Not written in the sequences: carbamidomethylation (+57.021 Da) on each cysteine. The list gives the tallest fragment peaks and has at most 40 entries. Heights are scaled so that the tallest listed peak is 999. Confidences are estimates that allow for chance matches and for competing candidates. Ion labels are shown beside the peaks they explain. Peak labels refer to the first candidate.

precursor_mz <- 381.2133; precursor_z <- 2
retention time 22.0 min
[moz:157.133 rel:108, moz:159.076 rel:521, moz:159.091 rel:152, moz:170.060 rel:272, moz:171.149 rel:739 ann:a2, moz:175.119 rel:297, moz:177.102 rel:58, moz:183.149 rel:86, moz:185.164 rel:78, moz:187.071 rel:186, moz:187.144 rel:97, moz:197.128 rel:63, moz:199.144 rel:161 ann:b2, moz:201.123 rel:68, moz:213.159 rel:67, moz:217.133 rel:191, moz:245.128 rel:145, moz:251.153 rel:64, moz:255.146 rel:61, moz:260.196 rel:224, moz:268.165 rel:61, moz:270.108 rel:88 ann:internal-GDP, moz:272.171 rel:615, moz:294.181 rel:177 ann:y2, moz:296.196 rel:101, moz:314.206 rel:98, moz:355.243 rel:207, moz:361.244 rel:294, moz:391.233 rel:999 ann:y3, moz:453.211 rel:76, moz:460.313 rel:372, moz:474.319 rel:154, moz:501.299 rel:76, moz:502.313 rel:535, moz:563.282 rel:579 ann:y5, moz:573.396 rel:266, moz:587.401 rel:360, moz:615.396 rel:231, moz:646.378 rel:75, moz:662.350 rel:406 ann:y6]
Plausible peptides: {"VVGDPFK": "95%"}
Modifications: none; Calculated monoisotopic mass: 760.4119 Da; Error: +0.1 ppm; Bonds covered: 4 of 6; Observed mass: 760.412 Da

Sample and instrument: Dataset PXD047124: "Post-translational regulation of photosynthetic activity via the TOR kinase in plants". Taxonomy: Nicotiana benthamiana. The study asks how TOR kinase regulates the chloroplast ppGpp synthase RSH3. Proteomic runs in Nicotiana benthamiana leaves test proximity labelling of proteins by TurboID-LST8 against a TurboID-YFP control (with or without co-expressed RSH3-GFP, 30 min or 2 h biotin). They also map phosphosites on immunoprecipitated RSH3 N-terminal region-GFP after TOR inhibition with AZD-8055 or a mock control. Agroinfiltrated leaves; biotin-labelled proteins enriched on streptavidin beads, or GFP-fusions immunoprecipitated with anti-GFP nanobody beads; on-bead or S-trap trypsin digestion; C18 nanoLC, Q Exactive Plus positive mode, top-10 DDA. Recorded for this sample: material: leaf; treatment: biotin labelling; time: 2 h; extract: streptavidin enrichment of biotinylated proteins. Cleaved with trypsin. Fragmentation: HCD.